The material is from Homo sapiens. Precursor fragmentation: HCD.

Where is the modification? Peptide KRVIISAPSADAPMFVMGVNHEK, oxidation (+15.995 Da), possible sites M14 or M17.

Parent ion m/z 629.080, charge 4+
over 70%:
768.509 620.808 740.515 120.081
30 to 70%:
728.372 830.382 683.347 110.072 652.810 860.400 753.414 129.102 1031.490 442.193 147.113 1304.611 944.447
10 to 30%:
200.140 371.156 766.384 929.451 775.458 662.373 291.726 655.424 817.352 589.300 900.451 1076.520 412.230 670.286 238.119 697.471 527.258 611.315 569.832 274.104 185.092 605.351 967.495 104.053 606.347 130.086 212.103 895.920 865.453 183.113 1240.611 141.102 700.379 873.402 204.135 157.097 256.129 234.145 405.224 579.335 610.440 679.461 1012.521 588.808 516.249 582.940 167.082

Ion(s) y7 at 830.382, y8 at 929.451 and y9 at 1076.520: match for M17, no match for M14. The modification is assigned to M17: KRVIISAPSADAPMFVM[Oxidation]GVNHEK.

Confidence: very high
Fragment ions:
104.053 M immonium
110.072 H immonium
120.081 F immonium
129.102 y1-18
130.086 y1-17
147.113 y1
238.119 int(SAP-18)
256.129 int(SAP)
274.104 int(SAD)
371.156 int(PSAD)
442.193 int(PSADA)
527.258 y4
569.832 b11^2+
605.351 b12^2+
610.440 b5
620.808 y11-64^2+
652.810 y11^2+
679.461 b6-18
683.347 y6
697.471 b6
740.515 a7
766.384 y7-64
768.509 b7
830.382 y7
865.453 y8-64
873.402 y16^2+
929.451 y8
1012.521 y9-64
1076.520 y9
1240.611 y11-64
1304.611 y11